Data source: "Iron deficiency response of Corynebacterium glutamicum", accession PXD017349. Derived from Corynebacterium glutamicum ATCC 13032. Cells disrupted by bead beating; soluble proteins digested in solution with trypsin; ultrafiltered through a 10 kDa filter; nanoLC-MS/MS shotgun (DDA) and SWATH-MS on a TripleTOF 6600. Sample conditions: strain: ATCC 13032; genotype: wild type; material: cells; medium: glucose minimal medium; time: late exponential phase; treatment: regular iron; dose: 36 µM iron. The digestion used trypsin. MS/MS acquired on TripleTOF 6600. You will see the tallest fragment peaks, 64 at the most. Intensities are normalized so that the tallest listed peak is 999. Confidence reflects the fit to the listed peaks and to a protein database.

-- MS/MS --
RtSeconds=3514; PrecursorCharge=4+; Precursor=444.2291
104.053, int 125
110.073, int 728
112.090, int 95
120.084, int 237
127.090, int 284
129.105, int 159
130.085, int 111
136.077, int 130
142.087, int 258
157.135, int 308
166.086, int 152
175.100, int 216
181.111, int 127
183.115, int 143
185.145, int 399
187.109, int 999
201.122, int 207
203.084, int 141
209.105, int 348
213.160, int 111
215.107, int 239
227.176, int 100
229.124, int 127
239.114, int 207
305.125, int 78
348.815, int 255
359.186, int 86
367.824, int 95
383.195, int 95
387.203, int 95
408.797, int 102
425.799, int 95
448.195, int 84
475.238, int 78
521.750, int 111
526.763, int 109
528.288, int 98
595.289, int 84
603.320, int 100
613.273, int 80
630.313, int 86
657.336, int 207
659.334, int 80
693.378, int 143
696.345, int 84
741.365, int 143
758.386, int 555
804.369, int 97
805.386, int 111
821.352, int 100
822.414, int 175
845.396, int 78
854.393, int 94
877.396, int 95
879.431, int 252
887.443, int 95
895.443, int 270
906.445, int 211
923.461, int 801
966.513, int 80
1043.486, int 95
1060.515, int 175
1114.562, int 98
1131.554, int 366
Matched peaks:
Imm-M 104.05
Imm-H 110.07
Imm-F 120.08
y1+ 166.09
a2+ 201.12
y13++++ 387.20
int(RENK) 528.29
y5+ 693.38
y6-NH3+ 805.39
y6+ 822.41
y7+ 923.46
y8-NH3+ 1043.49
y8+ 1060.52
y9+ 1131.55
Best candidate: LDVLAMAHTERENKF (fairly confident, 90%)
Mods: none
Calculated monoisotopic mass: 1772.8880 Da
Matched intensity: 29%
Protein's organism: Corynebacterium glutamicum
Neutral mass: 1772.887 Da
Order not fixed by the main ion series: L1-D2, V3-M6, R11-K14